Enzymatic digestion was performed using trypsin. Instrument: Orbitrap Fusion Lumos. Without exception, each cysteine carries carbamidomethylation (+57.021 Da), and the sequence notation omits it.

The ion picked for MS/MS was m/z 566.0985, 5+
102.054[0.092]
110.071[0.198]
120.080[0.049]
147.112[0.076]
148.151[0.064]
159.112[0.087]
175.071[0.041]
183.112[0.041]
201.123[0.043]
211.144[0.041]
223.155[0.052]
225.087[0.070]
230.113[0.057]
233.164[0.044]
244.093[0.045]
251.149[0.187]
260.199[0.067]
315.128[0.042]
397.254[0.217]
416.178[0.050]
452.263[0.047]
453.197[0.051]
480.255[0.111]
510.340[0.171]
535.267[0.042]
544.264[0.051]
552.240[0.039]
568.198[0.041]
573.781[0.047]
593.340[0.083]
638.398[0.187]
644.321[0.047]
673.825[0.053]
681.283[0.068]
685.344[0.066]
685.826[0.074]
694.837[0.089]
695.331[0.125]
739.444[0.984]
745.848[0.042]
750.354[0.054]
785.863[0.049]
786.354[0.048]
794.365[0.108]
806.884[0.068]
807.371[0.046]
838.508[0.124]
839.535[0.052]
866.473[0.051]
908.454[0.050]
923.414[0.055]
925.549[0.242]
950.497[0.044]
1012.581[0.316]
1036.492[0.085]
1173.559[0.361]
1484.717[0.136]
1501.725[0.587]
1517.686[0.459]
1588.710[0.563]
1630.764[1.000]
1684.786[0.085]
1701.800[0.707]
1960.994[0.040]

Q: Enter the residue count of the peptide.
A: It has 25 residues.

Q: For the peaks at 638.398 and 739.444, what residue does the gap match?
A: Gap 101.046: threonine (T), residue mass 101.048.

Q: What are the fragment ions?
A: 102.054 is E immonium, 110.071 is H immonium, 147.112 is y1, 175.071 is internal-SS, 183.112 is internal-LS-H2O, 201.123 is internal-LS, 223.155 is internal-HL-CO, 230.113 is internal-TQ, 244.093 is internal-NE, 251.149 is internal-HL, 260.199 is y2, 315.128 is internal-NEA, 397.254 is y3, 416.178 is internal-TNEA, 480.255 is internal-TQLH, 510.340 is y4, 544.264 is b14(3+), 552.240 is b5, 638.398 is y5, 681.283 is b6, 685.344 is b12-H2O(2+), 739.444 is y6, 794.365 is b7, 806.884 is b14-H2O(2+), 807.371 is b14-NH3(2+), 838.508 is y7, 925.549 is y8, 1012.581 is y9, 1036.492 is b9, 1173.559 is b10, 1484.717 is b13-NH3, 1501.725 is b13, 1630.764 is b14, 1684.786 is b15-NH3, 1701.800 is b15

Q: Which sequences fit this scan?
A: LGDEHELLEHLTNEALSSVTQLHLK [high, 99%]

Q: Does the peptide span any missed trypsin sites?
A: Zero missed sites.